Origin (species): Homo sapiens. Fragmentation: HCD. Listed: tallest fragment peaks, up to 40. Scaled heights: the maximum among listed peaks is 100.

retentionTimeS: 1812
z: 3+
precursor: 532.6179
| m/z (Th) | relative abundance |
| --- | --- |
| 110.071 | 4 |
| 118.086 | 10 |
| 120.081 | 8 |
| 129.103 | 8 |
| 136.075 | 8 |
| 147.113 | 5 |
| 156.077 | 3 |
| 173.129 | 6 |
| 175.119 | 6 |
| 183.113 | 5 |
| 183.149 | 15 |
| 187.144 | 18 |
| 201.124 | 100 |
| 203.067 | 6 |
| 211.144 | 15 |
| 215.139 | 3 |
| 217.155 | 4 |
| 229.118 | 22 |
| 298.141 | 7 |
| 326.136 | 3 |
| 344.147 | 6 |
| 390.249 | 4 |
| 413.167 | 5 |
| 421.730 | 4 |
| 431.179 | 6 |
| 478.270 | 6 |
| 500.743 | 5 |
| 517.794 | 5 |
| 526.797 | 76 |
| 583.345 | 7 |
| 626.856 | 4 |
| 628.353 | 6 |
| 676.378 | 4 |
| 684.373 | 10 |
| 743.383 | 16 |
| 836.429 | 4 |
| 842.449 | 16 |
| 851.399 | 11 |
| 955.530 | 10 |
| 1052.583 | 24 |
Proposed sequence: N(+0.98)LDSLPLVDTHSKR (prob. 99%)
Modified residues: deamidation on N1 | Formula: C68H114N20O24 | Precursor mass error: +0.2 ppm | Explained intensity: 78% | Protein match: Vimentin (VIM, P08670) | Precursor neutral mass: 1594.832 Da | Stretches of unproven order: N1-L2, T10-H11, S12-K13
Fragment annotation: {"175.119": "y_1+", "390.249": "y_3+", "628.353": "y_5+", "743.383": "y_6+", "842.449": "y_7+", "421.730": "y_7++", "955.530": "y_8+", "478.270": "y_8++", "1052.583": "y_9+", "526.797": "y_9++", "583.345": "y_10++", "626.856": "y_11++", "684.373": "y_12++", "229.118": "b_2+", "344.147": "b_3+", "431.179": "b_4+", "517.794": "y_9-H2O++", "326.136": "b_3-H2O+", "413.167": "b_4-H2O+", "836.429": "b_8-NH3+", "201.124": "a_2+", "183.149": "internal LP-CO", "203.067": "internal DS", "211.144": "internal LP", "110.071": "immonium H"}